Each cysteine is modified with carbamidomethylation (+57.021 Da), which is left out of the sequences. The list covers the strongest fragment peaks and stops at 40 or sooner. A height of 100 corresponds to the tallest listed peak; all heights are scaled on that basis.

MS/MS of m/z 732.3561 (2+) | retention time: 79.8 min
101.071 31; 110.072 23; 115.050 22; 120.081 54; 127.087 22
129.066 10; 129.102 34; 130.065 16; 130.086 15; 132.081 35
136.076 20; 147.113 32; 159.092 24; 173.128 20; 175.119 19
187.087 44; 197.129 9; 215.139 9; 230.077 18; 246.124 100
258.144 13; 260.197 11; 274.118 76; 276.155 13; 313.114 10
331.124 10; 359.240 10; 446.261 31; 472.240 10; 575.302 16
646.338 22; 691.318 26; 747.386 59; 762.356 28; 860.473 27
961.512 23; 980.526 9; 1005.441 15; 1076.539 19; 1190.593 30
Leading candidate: SWNDTITAEGLEK (confidence 99%)
Monoisotopic mass: 1462.6940 Da
Intensity explained: 58%
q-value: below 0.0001
Precursor neutral mass: 1462.698 Da
Order not fixed by the main ion series: S1-W2, G10-L11
Annotated peaks: 129.102 -> y1-H2O; 130.086 -> y1-NH3; 147.113 -> y1; 159.092 -> immonium W; 197.129 -> int. TI-H2O; 215.139 -> int. TI; 230.077 -> int. ND; 246.124 -> a2; 258.144 -> y2-H2O; 274.118 -> b2; 276.155 -> y2; 313.114 -> int. NDT-H2O; 331.124 -> int. NDT; 446.261 -> y4; 575.302 -> y5; 646.338 -> y6; 747.386 -> y7; 860.473 -> y8; 961.512 -> y9; 1076.539 -> y10; 1190.593 -> y11

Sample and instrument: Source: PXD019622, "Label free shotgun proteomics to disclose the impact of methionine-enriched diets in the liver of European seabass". Source species: Dicentrarchus labrax. Sample details: material: liver; time: 85 days of feeding. Protein digestion was performed with trypsin. Mass spectrometer: Q Exactive.